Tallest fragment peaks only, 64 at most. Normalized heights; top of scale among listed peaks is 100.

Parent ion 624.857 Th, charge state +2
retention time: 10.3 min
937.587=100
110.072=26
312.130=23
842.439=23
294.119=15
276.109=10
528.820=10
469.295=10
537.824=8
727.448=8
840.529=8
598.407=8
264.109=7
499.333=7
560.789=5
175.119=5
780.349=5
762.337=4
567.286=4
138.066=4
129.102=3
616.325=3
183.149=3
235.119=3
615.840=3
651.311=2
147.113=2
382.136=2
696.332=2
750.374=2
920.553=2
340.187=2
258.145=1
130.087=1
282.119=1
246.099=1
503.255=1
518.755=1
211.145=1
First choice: SSHPIEVPVKR (prob. 0.99)
Formula: C55H93N17O16
Calculated monoisotopic mass: 1247.6986 Da
Backbone bonds with an ion: 7 of 10
Protein: Aminopeptidase (SMACR_00380, A0A8S8ZP02)
Taxon: Sordaria macrospora
Neutral mass: 1247.699 Da
Residues whose order the peaks leave open: P8-K10
Peaks accounted for: y1 +R at 175.119; y4 +PVK at 499.333; y5 +V at 598.407; y6 +E at 727.448; y7 +I at 840.529; y8 +P at 937.587; y8^2+ at 469.295; y9^2+ +H at 537.824; b3 +SSH at 312.130; b6 +PIE at 651.311; b7 +V at 750.374; y8-17 at 920.553; y9-18^2+ at 528.820; b3-18 at 294.119; precursor-18^2+ at 615.840; internal PI-28 at 183.149; internal PI at 211.145; internal HP at 235.119; internal PIE at 340.187; immonium H at 110.072

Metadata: The origin of the sample is Sordaria macrospora. Recorded for this sample: strain: R19027 (wild type); genotype: wild type; genome: PRJNA391581; material: mycelium; time: 7 days; medium: BMM liquid medium; method: trypsin digestion, pH 8. The enzyme used for digestion was trypsin.